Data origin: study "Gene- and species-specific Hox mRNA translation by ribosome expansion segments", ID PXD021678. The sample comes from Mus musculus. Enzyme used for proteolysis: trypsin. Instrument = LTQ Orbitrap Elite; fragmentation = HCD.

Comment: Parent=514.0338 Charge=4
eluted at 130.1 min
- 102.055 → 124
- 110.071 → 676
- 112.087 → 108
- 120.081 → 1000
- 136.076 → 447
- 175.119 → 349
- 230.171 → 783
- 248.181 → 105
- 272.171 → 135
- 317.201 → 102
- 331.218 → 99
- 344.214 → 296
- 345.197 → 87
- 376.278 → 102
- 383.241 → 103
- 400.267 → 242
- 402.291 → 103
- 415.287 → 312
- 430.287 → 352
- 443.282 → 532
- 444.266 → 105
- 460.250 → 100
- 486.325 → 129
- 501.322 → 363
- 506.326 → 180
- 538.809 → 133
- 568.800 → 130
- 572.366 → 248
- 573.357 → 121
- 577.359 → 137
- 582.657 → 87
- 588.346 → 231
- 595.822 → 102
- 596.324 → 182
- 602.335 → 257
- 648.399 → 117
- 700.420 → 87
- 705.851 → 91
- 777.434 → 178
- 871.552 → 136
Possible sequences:
* [TMT6plex]-SLAAAGYDVEK[TMT6plex]NNSR (99%)
PTMs: a TMT 6/10/11-plex tag on the N-terminus and a TMT 6/10/11-plex tag on K11 | Molecular formula: C82[13C]8H147N23[15N]2O29 | Calculated mass: 2052.1006 Da | Precursor mass error: +2.7 ppm | Matched intensity: 36% | Bond coverage: 8 of 14 | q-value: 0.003 | Source protein: Histone H1.1 (H1-1, P43275) | Protein positions: 67-81 | Species: Mus musculus | Neutral mass: 2052.106 Da | Residues whose order the peaks leave open: D8-S14
Assigned peaks:
| m/z | ion |
|---|---|
| 230.17 | intact tag |
| 136.08 | Y immonium |
| 501.32 | b3 |
| 430.29 | b2 |
| 175.12 | y1 |
| 572.37 | b4 |
| 102.06 | E immonium |
| 112.09 | R-NH3 immonium |
| 402.29 | a2 |
| 317.20 | b1 |
| 595.82 | y8^2 |
| 705.85 | y10^2 |
| 700.42 | b6 |